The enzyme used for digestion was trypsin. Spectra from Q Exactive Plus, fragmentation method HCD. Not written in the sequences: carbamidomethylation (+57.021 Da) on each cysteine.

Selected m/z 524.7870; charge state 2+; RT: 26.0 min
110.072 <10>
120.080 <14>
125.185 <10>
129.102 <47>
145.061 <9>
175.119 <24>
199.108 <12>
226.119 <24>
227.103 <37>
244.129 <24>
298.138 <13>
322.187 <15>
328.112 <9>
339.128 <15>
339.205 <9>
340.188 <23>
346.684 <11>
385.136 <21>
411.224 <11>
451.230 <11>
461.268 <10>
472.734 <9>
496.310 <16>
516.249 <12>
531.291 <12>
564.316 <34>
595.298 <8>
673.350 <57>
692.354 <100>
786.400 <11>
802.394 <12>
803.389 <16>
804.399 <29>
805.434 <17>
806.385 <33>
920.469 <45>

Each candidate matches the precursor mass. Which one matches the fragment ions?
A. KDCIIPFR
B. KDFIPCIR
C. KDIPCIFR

The answer is C. The b and y ion matches total 5 for A, 4 for B and 8 for C.

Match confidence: fairly confident
Ions assigned: 120.080 is immonium F | 175.119 is y1 | 226.119 is b2-H2O | 227.103 is b2-NH3 | 244.129 is b2 | 322.187 is y2 | 339.205 is b3-H2O | 340.188 is b3-NH3 | 346.684 is y5^2+ | 595.298 is y4 | 692.354 is y5 | 805.434 is y6 | 920.469 is y7